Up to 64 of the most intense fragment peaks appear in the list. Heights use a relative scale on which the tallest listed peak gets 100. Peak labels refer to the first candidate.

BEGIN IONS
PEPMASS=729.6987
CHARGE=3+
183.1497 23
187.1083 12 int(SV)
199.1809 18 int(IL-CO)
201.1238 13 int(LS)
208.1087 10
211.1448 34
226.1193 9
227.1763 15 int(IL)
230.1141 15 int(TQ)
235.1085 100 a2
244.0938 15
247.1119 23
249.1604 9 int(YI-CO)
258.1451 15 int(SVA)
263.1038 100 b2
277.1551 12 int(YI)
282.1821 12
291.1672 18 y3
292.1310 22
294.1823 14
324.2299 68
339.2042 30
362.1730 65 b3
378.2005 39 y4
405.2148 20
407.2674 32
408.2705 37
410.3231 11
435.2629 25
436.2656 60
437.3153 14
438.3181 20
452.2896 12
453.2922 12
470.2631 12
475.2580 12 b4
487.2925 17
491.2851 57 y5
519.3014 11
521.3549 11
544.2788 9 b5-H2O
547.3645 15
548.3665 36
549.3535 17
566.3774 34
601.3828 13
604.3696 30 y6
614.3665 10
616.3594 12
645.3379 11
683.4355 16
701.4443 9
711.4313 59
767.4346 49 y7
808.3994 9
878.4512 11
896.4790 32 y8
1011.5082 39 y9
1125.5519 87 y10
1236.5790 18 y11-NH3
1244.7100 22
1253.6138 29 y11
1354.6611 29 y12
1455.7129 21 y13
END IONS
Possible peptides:
1) DFVLSVATTQNDEYILSGSK (0.99)
Modifications: none
Theoretical neutral mass: 2186.0743 Da
Precursor error: -0.0 ppm
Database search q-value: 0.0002
From protein: General transcriptional corepressor TUP1 (TUP1, P16649)
Position in protein: 631-650
Neutral mass: 2186.074 Da
Stretches of unproven order: D1-F2, S5-A7, G18-K20

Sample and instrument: Biological source: Saccharomyces cerevisiae. Conditions of this sample: material: affinity pull-down eluate. Enzyme: trypsin. Instrument for these spectra: Orbitrap Fusion Lumos. Where isotope peaks gave a fragment's charge, it was converted to its singly charged m/z.